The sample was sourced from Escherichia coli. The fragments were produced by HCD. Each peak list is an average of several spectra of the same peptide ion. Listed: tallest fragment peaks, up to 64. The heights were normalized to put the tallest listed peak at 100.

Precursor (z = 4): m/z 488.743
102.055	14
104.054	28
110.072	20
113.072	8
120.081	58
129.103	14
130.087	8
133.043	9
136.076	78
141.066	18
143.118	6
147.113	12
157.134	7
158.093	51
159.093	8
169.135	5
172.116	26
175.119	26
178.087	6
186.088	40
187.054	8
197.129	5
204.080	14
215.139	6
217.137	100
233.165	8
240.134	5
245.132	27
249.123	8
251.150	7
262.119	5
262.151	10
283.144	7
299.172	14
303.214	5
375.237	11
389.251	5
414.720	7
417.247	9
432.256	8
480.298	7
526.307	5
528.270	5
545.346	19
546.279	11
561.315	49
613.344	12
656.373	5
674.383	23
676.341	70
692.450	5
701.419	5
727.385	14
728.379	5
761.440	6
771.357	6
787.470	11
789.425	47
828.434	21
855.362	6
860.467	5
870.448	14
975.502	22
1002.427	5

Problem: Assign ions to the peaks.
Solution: 147.11 [y1 +K]; 303.21 [y2 +R]; 432.26 [y3 +E]; 545.35 [y4 +L]; 674.38 [y5 +E]; 787.47 [y6 +L]; 855.36 [b8]; 1002.43 [b9 +F]; 129.10 [y1-H2O]; 130.09 [y1-NH3]; 656.37 [y5-H2O]; 133.04 [a1]; 204.08 [a2]; 528.27 [int. ELER]; 102.06 [imm. E]; 104.05 [imm. M]; 110.07 [imm. H]; 120.08 [imm. F]; 136.08 [imm. Y]

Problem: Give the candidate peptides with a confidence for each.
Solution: C[Carbamidomethyl]AGINHMAFYLELERK - confident

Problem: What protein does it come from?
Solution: Alpha-galactosidase (melA, P06720), residues 198 to 213.

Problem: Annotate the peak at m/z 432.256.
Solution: The m/z 432.256 peak is y3, meaning the last 3 residues (ERK), charge 1+.

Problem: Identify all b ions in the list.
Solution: b8 and b9.